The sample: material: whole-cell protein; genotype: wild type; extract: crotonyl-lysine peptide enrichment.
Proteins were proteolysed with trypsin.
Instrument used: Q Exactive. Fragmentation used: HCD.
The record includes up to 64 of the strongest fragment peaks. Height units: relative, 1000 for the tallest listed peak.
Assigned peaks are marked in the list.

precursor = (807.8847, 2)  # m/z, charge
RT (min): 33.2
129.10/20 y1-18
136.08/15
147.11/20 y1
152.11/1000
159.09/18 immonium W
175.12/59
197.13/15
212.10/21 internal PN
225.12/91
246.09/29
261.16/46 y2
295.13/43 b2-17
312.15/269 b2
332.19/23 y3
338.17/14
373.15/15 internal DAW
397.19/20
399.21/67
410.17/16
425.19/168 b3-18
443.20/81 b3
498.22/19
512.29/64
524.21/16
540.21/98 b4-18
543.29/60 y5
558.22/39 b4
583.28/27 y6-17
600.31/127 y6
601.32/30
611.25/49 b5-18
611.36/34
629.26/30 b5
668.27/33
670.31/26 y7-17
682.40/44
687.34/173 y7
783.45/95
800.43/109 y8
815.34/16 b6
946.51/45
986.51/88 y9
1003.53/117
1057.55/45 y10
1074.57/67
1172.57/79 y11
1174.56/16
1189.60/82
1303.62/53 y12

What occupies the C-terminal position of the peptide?
The residue is lysine (K).

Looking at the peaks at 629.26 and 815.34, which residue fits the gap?
Between the peaks lies a gap of 186.08, matching tryptophan (W), for which the residue mass is 186.08.

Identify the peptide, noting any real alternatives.
1. DK[Crotonyl]MDAWLSGPNANK, 0.99

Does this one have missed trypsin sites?
None were missed.

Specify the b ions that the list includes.
b2, b3, b4, b5 and b6.

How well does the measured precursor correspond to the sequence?
+2.5 ppm, based on a calculated m/z of 807.8827.

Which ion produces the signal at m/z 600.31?
m/z 600.31 is identified as y6, representing the last 6 residues (GPNANK), charge 1+.